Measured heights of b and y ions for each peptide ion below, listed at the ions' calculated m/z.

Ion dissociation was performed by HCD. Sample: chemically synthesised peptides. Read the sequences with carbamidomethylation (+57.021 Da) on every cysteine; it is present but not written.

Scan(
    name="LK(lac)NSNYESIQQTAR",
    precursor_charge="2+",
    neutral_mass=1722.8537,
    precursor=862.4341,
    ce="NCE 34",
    MZ=np.array([1410.661, 175.119, 803.437, 1095.543, 932.480, 314.207, 1296.618, 603.321, 1209.586, 475.262, 716.405, 347.204, 428.250, 246.156, 792.389, 515.282]),
    ab=np.array([100, 61, 57, 49, 46, 44, 38, 28, 21, 16, 14, 11, 10, 7, 6, 5]),
    label=["y12", "y1", "y7", "y9", "y8", "b2", "y11", "y5", "y10", "y4", "y6", "y3", "b3", "y2", "b6", "b4"]
)

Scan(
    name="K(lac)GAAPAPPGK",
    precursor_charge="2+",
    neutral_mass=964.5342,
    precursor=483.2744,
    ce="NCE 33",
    MZ=np.array([398.240, 329.182, 566.330, 301.187, 765.425, 258.145, 568.309, 400.219, 637.367, 708.404, 469.277, 147.113, 497.272, 204.134, 665.362, 283.668, 249.140, 284.658, 819.436]),
    ab=np.array([100, 59, 31, 25, 22, 19, 17, 15, 14, 10, 6, 6, 5, 5, 2, 2, 1, 1, 1]),
    label=["y4", "b3", "y6", "y3", "y9", "b2", "b6", "b4", "y7", "y8", "y5", "y1", "b5", "y2", "b7", "y6++", "b5++", "b6++", "b9"]
)

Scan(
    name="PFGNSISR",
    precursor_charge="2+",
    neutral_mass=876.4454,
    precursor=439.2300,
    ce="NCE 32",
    MZ=np.array([633.331, 780.400, 175.119, 245.128, 576.310, 462.267, 262.151, 302.150, 616.309, 375.235, 390.704]),
    ab=np.array([100, 82, 32, 14, 13, 13, 13, 8, 5, 4, 2]),
    label=["y6", "y7", "y1", "b2", "y5", "y4", "y2", "b3", "b6", "y3", "y7++"]
)

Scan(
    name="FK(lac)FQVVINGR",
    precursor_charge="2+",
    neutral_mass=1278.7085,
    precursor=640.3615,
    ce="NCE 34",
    MZ=np.array([932.531, 348.192, 785.463, 657.404, 558.336, 175.119, 459.267, 495.260, 346.183, 232.140, 1132.647]),
    ab=np.array([100, 38, 35, 27, 26, 23, 15, 8, 7, 4, 4]),
    label=["y8", "b2", "y7", "y6", "y5", "y1", "y4", "b3", "y3", "y2", "y9"]
)

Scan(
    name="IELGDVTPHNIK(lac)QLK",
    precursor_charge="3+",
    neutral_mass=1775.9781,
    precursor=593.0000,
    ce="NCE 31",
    MZ=np.array([243.134, 1049.610, 767.933, 147.113, 711.391, 832.454, 525.309, 476.782, 1150.658, 575.833, 260.197, 625.367, 815.499, 588.372, 388.255, 952.557, 682.880, 356.218, 595.314, 1389.737, 701.456, 1517.796]),
    ab=np.array([100, 66, 48, 41, 36, 23, 23, 22, 15, 15, 14, 13, 12, 10, 8, 8, 7, 2, 2, 1, 1, 1]),
    label=["b2", "y8", "y13++", "y1", "y12++", "y14++", "y8++", "y7++", "y9", "y9++", "y2", "y10++", "y6", "y4", "y3", "y7", "y11++", "b3", "b11++", "b12", "y5", "b13"]
)

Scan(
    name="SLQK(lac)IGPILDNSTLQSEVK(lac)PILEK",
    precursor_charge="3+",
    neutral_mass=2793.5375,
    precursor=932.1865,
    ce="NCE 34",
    MZ=np.array([599.376, 529.298, 799.492, 329.182, 1114.635, 389.239, 147.113, 201.123, 898.561, 642.382, 1027.603, 1242.694, 276.155, 300.192, 699.404, 909.540, 1355.778]),
    ab=np.array([100, 55, 33, 29, 28, 21, 20, 15, 15, 14, 11, 10, 10, 8, 5, 5, 4]),
    label=["y5", "b4", "y6", "b3", "y9", "y3", "y1", "b2", "y7", "b5", "y8", "y10", "y2", "y5++", "b6", "b8", "y11"]
)

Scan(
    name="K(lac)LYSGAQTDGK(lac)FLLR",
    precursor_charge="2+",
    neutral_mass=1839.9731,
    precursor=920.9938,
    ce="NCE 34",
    MZ=np.array([805.493, 1527.780, 1364.717, 314.207, 175.119, 1277.685, 477.271, 1021.568, 921.468, 920.520, 1149.626, 1220.663, 548.355, 1640.864, 288.203, 401.287]),
    ab=np.array([100, 98, 97, 71, 70, 69, 59, 58, 54, 40, 35, 26, 18, 15, 13, 11]),
    label=["y6", "y13", "y12", "b2", "y1", "y11", "b3", "y8", "b8", "y7", "y9", "y10", "y4", "y14", "y2", "y3"]
)

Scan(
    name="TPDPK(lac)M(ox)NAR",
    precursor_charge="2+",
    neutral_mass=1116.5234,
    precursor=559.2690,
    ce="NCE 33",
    MZ=np.array([804.403, 402.705, 508.745, 314.135, 919.430, 199.108, 507.234, 175.119, 460.219, 707.350, 360.199, 1016.483, 246.156, 354.179, 611.304, 872.382, 411.187]),
    ab=np.array([100, 90, 63, 41, 35, 27, 16, 16, 15, 11, 10, 5, 5, 4, 3, 2, 1]),
    label=["y6", "y6++", "y8++", "b3", "y7", "b2", "y4", "y1", "y7++", "y5", "y3", "y8", "y2", "y5++", "b5", "b7", "b4"]
)